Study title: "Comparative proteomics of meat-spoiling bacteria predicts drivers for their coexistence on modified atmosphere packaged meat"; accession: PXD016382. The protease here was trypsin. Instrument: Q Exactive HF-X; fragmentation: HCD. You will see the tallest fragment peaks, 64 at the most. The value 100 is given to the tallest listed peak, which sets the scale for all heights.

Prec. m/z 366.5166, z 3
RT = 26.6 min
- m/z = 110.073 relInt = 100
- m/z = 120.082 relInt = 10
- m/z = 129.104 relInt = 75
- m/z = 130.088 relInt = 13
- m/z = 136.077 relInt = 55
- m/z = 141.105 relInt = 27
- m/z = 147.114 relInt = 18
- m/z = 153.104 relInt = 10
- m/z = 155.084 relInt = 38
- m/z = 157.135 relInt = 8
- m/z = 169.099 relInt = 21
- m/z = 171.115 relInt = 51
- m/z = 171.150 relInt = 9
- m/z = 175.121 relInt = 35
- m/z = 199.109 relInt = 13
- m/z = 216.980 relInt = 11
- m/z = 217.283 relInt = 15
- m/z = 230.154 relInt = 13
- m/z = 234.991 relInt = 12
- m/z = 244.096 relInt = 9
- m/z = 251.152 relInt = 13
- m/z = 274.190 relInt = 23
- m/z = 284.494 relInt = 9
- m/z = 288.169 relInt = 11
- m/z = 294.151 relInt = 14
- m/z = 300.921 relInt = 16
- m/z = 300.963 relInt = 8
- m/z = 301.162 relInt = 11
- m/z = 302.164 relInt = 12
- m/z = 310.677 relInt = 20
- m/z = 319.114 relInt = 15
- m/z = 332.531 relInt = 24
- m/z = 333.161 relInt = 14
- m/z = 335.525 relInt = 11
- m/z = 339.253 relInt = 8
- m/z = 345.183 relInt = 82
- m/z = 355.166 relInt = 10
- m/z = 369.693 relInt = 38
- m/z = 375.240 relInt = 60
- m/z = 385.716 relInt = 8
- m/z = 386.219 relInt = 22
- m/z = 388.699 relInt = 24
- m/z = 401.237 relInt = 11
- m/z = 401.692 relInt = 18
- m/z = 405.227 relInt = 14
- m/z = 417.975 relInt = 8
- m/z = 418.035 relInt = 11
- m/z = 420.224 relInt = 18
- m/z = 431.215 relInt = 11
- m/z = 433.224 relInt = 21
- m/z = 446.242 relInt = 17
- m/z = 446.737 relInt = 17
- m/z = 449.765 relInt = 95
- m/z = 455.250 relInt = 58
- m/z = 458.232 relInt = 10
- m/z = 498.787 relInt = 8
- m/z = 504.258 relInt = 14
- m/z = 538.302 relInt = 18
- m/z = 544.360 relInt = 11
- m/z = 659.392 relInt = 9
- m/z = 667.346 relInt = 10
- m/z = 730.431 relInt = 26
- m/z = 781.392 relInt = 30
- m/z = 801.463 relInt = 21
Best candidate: (pyro)-QALHAYHM(ox)K, near certain
Modifications: cyclisation to pyroglutamate on the N-terminus and oxidation on M8
Chemical formula: C49H72N14O13S
Monoisotopic mass: 1096.5124 Da
Mass error: +14.2 ppm
Intensity explained: 38%
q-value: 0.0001
Fragment ions: y1 at 147.114, y2 at 294.151, y3 at 431.215, y5^2 at 333.161, y6^2 at 401.692, y7^2 at 458.232, b4 at 433.224, b5 at 504.258, y1-18 at 129.104, y1-17 at 130.088, y2-64 at 230.154, y5-64^2 at 301.162, y6-64^2 at 369.693, a2 at 155.084, a4 at 405.227, precursor-64^3 at 345.183, imm H at 110.073, imm Y at 136.077
Likely also present: TPPAADQLRK (3+), giving b2 at 199.109, y4 at 544.360, y5 at 659.392, y6 at 730.431, y7 at 801.463